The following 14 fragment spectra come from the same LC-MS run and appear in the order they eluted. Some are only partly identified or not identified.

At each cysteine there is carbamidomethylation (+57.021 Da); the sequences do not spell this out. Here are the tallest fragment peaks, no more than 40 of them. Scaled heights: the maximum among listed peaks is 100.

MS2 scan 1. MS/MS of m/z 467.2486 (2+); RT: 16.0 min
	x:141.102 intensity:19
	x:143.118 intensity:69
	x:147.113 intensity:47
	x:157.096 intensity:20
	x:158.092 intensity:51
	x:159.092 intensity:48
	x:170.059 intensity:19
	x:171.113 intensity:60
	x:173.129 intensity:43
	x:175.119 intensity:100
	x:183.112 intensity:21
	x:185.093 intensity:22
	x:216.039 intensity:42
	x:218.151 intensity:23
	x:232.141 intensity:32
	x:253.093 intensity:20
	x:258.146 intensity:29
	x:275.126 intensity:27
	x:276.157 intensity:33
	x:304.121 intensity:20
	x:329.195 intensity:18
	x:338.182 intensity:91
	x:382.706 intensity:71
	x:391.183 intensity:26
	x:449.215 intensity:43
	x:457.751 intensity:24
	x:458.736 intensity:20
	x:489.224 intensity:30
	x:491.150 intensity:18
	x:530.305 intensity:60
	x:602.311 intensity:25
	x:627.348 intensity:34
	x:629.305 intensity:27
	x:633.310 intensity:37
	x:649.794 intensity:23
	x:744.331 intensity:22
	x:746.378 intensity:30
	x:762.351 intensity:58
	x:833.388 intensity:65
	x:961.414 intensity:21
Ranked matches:
  RDYIPNR [low, 60%]
Explained peaks:
y1-17: 158.092
y1: 175.119
parent-17^2+: 458.736
Further peaks fit a co-eluting peptide: VAELEDEK/2 at m/z 466.73, with y1 147.113, b2 171.113, y2 276.157, y3 391.183, y5 633.310, y6 762.351, y7 833.388

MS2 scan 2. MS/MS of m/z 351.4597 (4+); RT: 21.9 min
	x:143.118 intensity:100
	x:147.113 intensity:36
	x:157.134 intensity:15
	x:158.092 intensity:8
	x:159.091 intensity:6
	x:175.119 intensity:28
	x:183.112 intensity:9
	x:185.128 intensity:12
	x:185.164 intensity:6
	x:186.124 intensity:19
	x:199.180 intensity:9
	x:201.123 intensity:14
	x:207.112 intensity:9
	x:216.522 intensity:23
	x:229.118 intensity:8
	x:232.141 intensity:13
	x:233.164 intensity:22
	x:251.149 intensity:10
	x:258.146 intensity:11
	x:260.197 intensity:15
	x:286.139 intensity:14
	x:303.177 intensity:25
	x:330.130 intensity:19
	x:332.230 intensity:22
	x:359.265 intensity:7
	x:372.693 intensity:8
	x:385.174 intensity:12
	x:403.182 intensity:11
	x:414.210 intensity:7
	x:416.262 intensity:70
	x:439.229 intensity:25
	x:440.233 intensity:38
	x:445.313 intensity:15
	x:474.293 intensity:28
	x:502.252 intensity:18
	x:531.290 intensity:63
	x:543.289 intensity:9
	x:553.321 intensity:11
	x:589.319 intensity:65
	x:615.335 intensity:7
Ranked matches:
  HQHVIETLIGKK [very high, 99%]
Explained peaks:
y1: 147.113
y3: 332.230
b6^2+: 372.693
b3-18: 385.174
b3: 403.182
b7-18^2+: 414.210
y4: 445.313
b4: 502.252
b5: 615.335

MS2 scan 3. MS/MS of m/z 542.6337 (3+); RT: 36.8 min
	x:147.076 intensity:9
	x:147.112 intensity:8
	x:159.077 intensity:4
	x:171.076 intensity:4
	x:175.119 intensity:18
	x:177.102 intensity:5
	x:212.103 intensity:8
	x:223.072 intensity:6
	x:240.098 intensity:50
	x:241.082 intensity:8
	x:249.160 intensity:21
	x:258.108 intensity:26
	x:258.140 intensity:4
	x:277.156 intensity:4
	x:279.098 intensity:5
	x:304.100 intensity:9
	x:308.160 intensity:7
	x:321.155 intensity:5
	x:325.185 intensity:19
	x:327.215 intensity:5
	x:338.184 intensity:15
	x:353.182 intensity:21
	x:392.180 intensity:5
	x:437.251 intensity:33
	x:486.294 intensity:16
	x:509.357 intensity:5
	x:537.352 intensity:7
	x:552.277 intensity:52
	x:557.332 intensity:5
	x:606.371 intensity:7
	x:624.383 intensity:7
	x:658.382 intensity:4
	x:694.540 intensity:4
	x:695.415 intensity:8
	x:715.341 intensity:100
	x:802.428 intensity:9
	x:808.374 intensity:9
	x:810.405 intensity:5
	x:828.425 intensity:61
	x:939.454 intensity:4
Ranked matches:
  RLGPISAEGSTAPLEK [high, 90%]
Explained peaks:
y1: 147.112
b3: 327.215
y4: 486.294
a5: 509.357
b5: 537.352
y5: 557.332
b6-18: 606.371
b6: 624.383
y6: 658.382
b7: 695.415
y8: 802.428
Further peaks fit a co-eluting peptide: EQIYDVYR/2 at m/z 543.27, with y1 175.119, b2 258.108, y2 338.184, y3 437.251, y4 552.277, y5 715.341, y6 828.425

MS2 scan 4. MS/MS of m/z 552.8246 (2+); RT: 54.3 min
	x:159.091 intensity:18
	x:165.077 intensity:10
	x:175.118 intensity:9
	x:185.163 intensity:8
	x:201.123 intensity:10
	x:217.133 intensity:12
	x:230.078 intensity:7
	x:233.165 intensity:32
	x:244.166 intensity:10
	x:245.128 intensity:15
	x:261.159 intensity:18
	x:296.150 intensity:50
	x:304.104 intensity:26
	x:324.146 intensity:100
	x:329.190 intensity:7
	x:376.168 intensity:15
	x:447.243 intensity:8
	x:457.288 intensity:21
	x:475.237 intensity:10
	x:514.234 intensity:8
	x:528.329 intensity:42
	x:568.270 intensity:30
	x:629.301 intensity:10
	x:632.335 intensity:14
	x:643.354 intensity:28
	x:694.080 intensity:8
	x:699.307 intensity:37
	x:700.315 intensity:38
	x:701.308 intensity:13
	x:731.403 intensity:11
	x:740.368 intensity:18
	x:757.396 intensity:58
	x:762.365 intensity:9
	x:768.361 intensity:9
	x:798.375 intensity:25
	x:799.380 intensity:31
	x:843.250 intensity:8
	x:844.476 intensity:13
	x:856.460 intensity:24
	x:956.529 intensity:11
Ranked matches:
  LFIVSTPTAR [high, 90%]
Explained peaks:
y1: 175.118
a2: 233.165
b2: 261.159
y3-18: 329.190
y6: 632.335
y7: 731.403
Further peaks fit a co-eluting peptide: HWPFMVVNDAGRPK/3 at m/z 551.95, with y2 244.166, b2 324.146, y4 457.288, b4 568.270, y6 643.354, b5 699.307, y7 757.396, b6 798.375, y8 856.460

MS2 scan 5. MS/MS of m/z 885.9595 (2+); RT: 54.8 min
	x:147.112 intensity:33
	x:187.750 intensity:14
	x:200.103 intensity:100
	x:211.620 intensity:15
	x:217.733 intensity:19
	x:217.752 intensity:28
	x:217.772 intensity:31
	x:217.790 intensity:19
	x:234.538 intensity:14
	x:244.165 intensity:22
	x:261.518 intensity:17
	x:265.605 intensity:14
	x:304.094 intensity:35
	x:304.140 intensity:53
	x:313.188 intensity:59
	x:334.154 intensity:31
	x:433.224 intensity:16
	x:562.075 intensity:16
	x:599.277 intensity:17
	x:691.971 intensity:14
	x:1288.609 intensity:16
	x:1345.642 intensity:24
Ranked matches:
  AQIIGSQNENGWAVGVK [high, 90%]
Explained peaks:
y1: 147.112
b2: 200.103
b3: 313.188
y12: 1288.609
y13: 1345.642

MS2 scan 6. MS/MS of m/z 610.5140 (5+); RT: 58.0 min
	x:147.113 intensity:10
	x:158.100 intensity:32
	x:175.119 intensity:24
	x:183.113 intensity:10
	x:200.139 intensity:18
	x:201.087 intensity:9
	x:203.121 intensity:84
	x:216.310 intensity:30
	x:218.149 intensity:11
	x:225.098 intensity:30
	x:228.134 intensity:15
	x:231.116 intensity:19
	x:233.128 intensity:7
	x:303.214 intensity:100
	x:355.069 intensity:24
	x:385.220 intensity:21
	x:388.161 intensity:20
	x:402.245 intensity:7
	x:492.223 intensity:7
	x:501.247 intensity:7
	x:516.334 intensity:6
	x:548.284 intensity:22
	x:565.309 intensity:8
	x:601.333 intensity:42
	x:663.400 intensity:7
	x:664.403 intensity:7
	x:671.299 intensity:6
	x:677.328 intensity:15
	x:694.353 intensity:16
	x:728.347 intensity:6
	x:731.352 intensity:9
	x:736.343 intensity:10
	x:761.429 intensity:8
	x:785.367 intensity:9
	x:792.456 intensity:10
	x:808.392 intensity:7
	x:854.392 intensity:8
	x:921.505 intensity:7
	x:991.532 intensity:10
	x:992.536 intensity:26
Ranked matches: no reliable match

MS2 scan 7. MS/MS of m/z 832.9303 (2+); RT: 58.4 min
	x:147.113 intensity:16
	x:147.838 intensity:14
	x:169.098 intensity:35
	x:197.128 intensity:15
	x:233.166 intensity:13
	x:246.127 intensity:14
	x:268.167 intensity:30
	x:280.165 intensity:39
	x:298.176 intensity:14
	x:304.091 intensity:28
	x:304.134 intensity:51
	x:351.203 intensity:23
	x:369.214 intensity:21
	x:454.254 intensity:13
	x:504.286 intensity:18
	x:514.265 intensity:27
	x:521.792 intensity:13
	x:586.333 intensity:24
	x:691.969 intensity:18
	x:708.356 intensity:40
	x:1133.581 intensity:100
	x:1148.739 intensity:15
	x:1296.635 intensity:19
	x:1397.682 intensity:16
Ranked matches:
  APVTYPNTLPESFTK [high, 90%]
Explained peaks:
y1: 147.113
b2: 169.098
internal PV: 197.128
b3: 268.167
internal PVT-18: 280.165
internal PVT: 298.176
b4-18: 351.203
b4: 369.214
b5-18: 514.265
y6: 708.356
y10: 1133.581
y11: 1296.635
y12: 1397.682

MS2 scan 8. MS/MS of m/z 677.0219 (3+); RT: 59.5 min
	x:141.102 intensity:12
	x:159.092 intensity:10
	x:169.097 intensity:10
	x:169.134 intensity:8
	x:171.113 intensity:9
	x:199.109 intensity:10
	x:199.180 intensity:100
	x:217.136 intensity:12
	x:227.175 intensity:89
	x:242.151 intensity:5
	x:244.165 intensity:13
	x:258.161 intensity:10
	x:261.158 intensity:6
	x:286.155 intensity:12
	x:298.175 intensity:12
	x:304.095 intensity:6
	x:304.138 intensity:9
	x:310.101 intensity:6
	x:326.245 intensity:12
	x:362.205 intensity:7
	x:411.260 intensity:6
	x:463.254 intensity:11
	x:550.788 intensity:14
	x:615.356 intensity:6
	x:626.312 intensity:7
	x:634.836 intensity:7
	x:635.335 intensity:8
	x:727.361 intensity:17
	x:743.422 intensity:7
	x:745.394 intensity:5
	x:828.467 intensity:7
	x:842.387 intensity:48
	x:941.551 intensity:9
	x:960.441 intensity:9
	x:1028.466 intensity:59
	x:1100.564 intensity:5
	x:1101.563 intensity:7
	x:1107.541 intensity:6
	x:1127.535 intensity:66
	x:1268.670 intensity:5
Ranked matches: unknown
Seems to contain ions of: LIVWDTYTTNK/2 at m/z 677.36, with b2 227.175, y2 261.158, b3 326.245, y3 362.205, y4 463.254, y5 626.312, y6 727.361, y7 842.387, y8 1028.466, y9 1127.535

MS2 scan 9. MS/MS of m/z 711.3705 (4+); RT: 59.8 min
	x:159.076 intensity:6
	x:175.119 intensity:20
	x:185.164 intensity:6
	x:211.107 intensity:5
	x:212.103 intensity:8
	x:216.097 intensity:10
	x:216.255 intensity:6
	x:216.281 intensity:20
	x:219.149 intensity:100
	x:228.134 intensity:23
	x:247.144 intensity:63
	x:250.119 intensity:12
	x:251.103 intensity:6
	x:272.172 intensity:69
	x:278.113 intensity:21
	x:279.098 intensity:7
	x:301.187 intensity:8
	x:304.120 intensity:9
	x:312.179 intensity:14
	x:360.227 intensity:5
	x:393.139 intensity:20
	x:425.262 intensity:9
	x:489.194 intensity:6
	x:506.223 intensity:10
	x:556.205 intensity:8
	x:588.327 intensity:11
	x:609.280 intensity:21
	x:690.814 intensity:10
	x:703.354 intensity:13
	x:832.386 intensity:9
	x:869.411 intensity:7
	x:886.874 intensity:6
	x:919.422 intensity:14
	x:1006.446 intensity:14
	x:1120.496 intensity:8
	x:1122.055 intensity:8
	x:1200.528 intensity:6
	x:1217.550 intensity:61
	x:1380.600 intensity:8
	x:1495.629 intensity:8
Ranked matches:
  SAGIASLGVGDRNIDRTELQTITSDPR [low, 60%]
Explained peaks:
b2: 159.076
y1: 175.119
b3: 216.097
y2: 272.172

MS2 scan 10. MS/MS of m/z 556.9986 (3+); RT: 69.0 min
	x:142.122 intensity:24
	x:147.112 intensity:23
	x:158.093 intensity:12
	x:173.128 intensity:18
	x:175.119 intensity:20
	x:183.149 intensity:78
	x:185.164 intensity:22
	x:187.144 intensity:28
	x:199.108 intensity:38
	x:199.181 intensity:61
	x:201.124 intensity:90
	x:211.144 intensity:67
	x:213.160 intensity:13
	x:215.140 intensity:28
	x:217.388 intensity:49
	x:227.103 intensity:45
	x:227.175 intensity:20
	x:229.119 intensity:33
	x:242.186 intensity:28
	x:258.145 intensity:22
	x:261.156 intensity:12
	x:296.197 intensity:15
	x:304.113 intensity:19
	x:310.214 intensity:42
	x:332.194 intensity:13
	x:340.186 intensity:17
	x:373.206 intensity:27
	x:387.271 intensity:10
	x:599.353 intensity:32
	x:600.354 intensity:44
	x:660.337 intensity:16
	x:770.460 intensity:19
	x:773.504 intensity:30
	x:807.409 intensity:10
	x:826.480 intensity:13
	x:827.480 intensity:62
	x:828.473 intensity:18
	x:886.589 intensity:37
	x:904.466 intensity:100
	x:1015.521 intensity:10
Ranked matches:
  LTPLVLKPFGNSINR [high, 90%]
Explained peaks:
y1-17: 158.093
y1: 175.119
a2: 187.144
b2: 215.140
y6: 660.337
y7: 807.409
y8: 904.466
y9-17: 1015.521

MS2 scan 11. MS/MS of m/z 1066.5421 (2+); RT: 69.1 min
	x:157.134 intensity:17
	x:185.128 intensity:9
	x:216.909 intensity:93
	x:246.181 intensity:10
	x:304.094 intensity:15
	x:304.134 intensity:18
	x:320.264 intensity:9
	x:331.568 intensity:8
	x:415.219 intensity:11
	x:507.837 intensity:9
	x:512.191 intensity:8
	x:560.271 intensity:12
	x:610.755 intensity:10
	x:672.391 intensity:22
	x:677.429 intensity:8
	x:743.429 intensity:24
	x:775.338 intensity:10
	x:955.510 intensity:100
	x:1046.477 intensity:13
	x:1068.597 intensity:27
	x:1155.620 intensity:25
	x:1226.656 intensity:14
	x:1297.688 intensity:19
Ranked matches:
  AIETYQEAASLPDAPTDLVK [very high, 99%]
Explained peaks:
a2: 157.134
b2: 185.128
y2: 246.181
b4: 415.219
b5-18: 560.271
y6: 672.391
y7: 743.429
y9: 955.510
b10-18: 1046.477
y10: 1068.597
y11: 1155.620
y12: 1226.656
y13: 1297.688

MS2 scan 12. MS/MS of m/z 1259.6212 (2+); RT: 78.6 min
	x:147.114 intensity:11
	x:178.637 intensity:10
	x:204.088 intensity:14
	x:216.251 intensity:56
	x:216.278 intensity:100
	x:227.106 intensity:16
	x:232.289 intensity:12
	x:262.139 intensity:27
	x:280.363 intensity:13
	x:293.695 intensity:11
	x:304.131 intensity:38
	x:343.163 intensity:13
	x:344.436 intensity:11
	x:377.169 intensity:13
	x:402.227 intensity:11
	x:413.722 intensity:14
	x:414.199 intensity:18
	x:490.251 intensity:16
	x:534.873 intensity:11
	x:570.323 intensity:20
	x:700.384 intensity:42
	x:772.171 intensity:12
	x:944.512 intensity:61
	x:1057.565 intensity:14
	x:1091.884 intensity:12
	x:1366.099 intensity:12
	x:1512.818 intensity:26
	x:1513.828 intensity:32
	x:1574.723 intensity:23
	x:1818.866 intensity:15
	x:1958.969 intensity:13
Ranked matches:
  DINAYNGEEPTEKLPFPIIDDK [high, 90%]
Explained peaks:
y1: 147.114
y2: 262.139
b3: 343.163
y3: 377.169
b4: 414.199
y4: 490.251
y6: 700.384
y8: 944.512
y13: 1512.818
y13 isotope: 1513.828
b14: 1574.723
b16: 1818.866

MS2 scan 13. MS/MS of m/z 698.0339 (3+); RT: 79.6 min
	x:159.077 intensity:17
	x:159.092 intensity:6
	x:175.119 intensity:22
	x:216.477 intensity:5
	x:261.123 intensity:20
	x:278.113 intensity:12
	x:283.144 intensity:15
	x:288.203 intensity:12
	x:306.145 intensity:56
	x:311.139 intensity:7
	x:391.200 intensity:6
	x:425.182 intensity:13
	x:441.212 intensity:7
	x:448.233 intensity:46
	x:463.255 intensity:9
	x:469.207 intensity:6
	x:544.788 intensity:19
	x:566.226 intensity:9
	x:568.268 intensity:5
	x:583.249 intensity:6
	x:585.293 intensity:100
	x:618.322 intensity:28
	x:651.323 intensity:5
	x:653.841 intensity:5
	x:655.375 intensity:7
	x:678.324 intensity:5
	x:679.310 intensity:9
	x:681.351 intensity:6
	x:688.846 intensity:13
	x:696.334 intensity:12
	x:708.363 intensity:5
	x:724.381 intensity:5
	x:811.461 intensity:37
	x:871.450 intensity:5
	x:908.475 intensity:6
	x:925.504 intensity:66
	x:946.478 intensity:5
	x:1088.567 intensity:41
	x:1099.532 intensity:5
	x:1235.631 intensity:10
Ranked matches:
  THIQMLPTLWSEPSNPLK [low, 60%]
Explained peaks:
immonium W: 159.092
y6: 655.375
b6: 724.381
y8: 871.450

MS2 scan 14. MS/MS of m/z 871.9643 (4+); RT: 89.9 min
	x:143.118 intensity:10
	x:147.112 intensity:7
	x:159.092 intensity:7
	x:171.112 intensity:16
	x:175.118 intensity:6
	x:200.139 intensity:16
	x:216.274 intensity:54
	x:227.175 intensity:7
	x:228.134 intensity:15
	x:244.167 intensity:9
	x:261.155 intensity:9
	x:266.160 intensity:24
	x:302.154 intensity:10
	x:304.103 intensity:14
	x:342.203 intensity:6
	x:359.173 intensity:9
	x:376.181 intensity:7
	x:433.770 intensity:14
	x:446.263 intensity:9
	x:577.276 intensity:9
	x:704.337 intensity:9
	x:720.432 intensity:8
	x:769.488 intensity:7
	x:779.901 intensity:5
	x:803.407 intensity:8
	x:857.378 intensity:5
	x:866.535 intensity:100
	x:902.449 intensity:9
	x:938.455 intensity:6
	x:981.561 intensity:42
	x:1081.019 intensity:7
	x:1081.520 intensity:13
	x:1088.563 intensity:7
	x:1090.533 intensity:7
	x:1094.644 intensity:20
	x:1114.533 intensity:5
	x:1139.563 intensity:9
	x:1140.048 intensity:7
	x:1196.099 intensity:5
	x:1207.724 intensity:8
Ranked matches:
  HKPWLEPTYHGLVTESDSTVLLDPPLIALDK [high, 90%]
Explained peaks:
internal GL-28: 143.118
y1: 147.112
immonium W: 159.092
internal GL: 171.112
internal LL: 227.175
b2: 266.160
internal LLD: 342.203
y8^2+: 433.770
y4: 446.263
y7: 769.488
b13^2+: 779.901
y8: 866.535
b16^2+: 938.455
y9: 981.561
b19-18^2+: 1081.019
b19-17^2+: 1081.520
y10: 1094.644
b20^2+: 1139.563
b21^2+: 1196.099
y11: 1207.724

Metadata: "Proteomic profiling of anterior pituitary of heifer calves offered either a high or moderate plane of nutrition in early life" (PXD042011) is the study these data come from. The sample under study is from Bos taurus. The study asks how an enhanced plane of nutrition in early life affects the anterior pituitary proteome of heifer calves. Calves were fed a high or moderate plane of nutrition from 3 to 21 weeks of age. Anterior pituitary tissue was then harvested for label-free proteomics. Frozen pituitary tissue was bead-homogenised and the protein extracted, then digested with the PreOmics iST kit. Label-free LC-MS/MS used an M-Class UPLC coupled to a Q Exactive HF-X in random order. Proteins were quantified with MaxQuant. Sample conditions: material: anterior pituitary; time: 21 weeks of age. Proteolytic enzyme: trypsin. Fragmentation mode: HCD.